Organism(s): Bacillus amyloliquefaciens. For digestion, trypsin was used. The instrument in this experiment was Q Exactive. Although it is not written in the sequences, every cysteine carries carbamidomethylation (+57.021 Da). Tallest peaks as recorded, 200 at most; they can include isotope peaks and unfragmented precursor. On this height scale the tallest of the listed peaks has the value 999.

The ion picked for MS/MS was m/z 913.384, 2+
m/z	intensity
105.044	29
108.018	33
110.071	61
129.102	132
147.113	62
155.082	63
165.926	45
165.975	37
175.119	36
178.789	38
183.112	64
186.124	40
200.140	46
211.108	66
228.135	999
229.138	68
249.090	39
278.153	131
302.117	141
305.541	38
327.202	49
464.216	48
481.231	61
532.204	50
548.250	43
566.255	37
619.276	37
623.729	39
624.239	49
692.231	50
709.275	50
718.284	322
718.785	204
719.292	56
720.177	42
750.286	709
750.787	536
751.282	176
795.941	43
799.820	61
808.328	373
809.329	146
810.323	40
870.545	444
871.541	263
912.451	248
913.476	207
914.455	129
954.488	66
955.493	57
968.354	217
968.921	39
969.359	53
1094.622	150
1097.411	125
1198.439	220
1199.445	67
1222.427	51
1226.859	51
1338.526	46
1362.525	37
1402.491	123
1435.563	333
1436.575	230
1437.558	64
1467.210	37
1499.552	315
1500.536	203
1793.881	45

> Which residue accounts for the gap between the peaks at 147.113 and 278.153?
Gap 131.040: methionine (M), residue mass 131.040.

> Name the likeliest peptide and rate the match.
LNVPGM(ox)TECPSCGEMK
Probability correct: 99%

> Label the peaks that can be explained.
- 129.102: y1-H2O
- 147.113: y1
- 155.082: internal-PG
- 200.140: a2
- 211.108: b2-NH3
- 228.135: b2
- 229.138: b2 isotope
- 249.090: internal-M(ox)T
- 278.153: y2
- 302.117: internal-PGM(ox)
- 327.202: b3
- 464.216: y4
- 532.204: internal-PGM(ox)TE
- 624.239: y5
- 692.231: internal-PGM(ox)TEC
- 718.284: y13-CH4SO^2
- 718.785: y13-CH4SO^2 isotope
- 719.292: y13-CH4SO^2 2nd isotope
- 750.286: y13^2
- 750.787: y13^2 isotope
- 751.282: y13^2 2nd isotope
- 799.820: y14^2
- 808.328: y7
- 809.329: y7 isotope
- 968.354: y8
- 969.359: y8 isotope
- 1097.411: y9
- 1198.439: y10
- 1199.445: y10 isotope
- 1362.525: b12
- 1402.491: y12
- 1435.563: y13-CH4SO
- 1436.575: y13-CH4SO isotope
- 1499.552: y13